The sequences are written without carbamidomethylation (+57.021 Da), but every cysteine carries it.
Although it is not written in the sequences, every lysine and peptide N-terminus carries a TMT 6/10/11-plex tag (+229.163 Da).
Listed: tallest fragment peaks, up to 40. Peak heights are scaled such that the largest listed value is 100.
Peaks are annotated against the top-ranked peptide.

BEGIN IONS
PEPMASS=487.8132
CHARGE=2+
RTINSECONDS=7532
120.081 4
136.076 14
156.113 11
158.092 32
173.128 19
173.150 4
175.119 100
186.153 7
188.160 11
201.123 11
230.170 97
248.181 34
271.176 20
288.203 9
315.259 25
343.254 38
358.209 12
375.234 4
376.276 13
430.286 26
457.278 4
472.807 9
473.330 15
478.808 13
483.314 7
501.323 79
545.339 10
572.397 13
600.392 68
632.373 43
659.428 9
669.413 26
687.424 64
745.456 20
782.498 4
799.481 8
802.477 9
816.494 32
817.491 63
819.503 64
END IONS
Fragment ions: {"y1-NH3+": 158.092, "internal SL-CO": 173.128, "y1+": 175.119, "internal SL": 201.123, "cleaved tag": 230.170, "y2-NH3+": 271.176, "y2+": 288.203, "a1+": 315.259, "b1+": 343.254, "y3-NH3+": 358.209, "y3+": 375.234, "b2+": 430.286, "y4-NH3+": 457.278, "a3+": 473.330, "p-H2O++": 478.808, "b3-H2O+": 483.314, "b3+": 501.323, "y5+": 545.339, "a4+": 572.397, "b4+": 600.392, "y6+": 632.373, "a5+": 659.428, "b5-H2O+": 669.413, "b5+": 687.424, "b6-H2O+": 782.498}
Sequence: LSAVSLR
Certainty: secure, 99%
PTMs: only the fixed ones
Precursor mass error: -0.5 ppm
Explained intensity: 71%
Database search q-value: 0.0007
Protein's organism: Homo sapiens
Order taken from the database: none

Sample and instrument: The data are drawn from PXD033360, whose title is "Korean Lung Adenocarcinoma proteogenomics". organism=Homo sapiens. Cleaved with trypsin. Acquisition details: instrument Q Exactive, fragmentation HCD.